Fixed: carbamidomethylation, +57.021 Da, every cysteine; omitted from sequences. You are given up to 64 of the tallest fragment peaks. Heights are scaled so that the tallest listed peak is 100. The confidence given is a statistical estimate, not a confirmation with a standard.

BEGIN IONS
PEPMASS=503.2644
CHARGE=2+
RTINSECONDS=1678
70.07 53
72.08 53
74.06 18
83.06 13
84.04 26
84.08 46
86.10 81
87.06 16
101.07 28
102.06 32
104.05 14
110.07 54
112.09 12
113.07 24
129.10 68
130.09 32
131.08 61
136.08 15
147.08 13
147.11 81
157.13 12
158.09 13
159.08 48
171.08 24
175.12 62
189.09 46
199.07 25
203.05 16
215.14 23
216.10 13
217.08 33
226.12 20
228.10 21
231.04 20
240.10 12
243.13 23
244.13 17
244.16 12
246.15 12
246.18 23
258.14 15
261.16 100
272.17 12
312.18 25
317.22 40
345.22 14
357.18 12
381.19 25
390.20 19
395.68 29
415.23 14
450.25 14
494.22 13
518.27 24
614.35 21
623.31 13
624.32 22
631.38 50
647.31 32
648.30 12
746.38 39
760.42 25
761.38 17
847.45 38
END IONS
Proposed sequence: ASSEQSVAVK - secure
Mods: none; Formula: C41H72N12O17; Precursor mass error: +0.4 ppm; Matched intensity: 39%; Bonds covered: 6 of 9; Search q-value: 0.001; Source protein: Brain acid soluble protein 1 (Basp1, Q91XV3); Peptide ends: one end was not made by the enzyme
Fragment matches:
147.11 → y1 +K
246.18 → y2 +V
317.22 → y3 +A
631.38 → y6 +QSV
760.42 → y7 +E
847.45 → y8 +S
159.08 → b2 +AS
129.10 → y1-H2O
130.09 → y1-NH3
614.35 → y6-NH3
415.23 → y8-H2O++
228.10 → b3-H2O
131.08 → a2
258.14 → int. SVA
72.08 → immonium V
84.04 → immonium E-H2O
84.08 → immonium K-NH3
101.07 → immonium Q
102.06 → immonium E

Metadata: Organism of origin: Mus musculus. Sample conditions: genotype: wild type. Protease: trypsin. These are HCD spectra acquired on Q Exactive Plus.